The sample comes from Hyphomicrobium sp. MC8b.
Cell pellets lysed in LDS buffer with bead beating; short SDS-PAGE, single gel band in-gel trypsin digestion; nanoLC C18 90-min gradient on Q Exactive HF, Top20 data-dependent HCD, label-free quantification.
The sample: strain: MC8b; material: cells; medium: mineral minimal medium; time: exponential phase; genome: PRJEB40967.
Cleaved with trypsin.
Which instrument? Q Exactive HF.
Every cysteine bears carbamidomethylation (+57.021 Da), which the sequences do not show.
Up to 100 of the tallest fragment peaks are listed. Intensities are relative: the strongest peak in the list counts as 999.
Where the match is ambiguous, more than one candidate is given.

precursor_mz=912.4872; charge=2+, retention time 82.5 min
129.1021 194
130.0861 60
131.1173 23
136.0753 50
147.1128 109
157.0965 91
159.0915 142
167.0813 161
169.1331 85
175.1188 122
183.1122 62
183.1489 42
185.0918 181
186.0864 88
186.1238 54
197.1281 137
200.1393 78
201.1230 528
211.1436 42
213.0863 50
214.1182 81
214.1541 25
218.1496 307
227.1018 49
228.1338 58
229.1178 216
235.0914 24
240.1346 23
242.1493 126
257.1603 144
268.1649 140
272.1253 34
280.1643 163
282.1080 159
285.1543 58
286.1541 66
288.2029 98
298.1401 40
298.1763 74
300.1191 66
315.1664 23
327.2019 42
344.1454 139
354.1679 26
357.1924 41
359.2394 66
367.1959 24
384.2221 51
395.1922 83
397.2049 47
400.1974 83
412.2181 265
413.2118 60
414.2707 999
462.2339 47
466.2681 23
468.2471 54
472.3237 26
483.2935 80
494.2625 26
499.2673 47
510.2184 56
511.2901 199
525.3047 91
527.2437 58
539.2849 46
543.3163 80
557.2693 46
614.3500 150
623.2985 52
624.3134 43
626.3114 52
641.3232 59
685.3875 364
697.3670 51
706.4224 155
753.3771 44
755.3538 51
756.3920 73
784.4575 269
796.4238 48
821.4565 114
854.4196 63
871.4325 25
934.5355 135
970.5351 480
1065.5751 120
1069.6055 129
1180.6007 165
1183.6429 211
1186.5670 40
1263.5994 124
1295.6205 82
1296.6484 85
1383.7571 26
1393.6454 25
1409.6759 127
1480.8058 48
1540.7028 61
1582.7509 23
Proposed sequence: DLDPSLNVWVAAEPVAK (high)
Elemental formula: C83H130N20O26
Theoretical neutral mass: 1822.9465 Da
Mass error: +7.3 ppm
Matched intensity: 72%
Cleavages seen: 13 of 16
Peak identities: 414.2707: y4; 201.1230: a2; 970.5351: y9; 685.3875: y7; 218.1496: y2; 784.4575: y8; 412.2181: int PSLN; 229.1178: b2; 1183.6429: y11; 511.2901: int PSLNV; 129.1021: y1-H2O; 185.0918: int PS; 280.1643: int PSL-H2O; 167.0813: int PS-H2O; 282.1080: int DPS-H2O; 614.3500: y6; 159.0915: W immonium; 268.1649: int PVA; 344.1454: b3; 197.1281: int PV; 1069.6055: y10; 242.1493: int VAA; 147.1128: y1; 525.3047: y5-H2O; 157.0965: int PS-CO; 169.1331: int PV-CO; 400.1974: int NVW; 214.1182: int NV; 543.3163: y5; 200.1393: y2-H2O; 298.1763: int PSL; 300.1191: int DPS; 286.1541: int VW; 854.4196: b8; 130.0861: y1-NH3; 641.3232: b6; 228.1338: int LN; 510.2184: b5-H2O; 186.1238: int NV-CO; 623.2985: b6-H2O; 384.2221: y8-NH3^2; 697.3670: int PSLNVW; 755.3538: b7; 213.0863: int DP; 227.1018: int EP; 1480.8058: y14; 499.2673: int NVWV; 397.2049: int AEPV; 327.2019: int LNV; 357.1924: int WVA; 298.1401: int AEP; 272.1253: int AAE; 1383.7571: y13; 1393.6454: b13-NH3; 315.1664: int SLN
Likely also present: AGGVMNDDMIDAYIALR/2 at m/z 912.94, with 175.1188: y1; 186.0864: b3; 285.1543: b4; 288.2029: y2; 359.2394: y3; 472.3237: y4; 706.4224: y6; 821.4565: y7; 934.5355: y8; 1065.5751: y9; 1180.6007: y10; 1295.6205: y11; 1409.6759: y12; 1540.7028: y13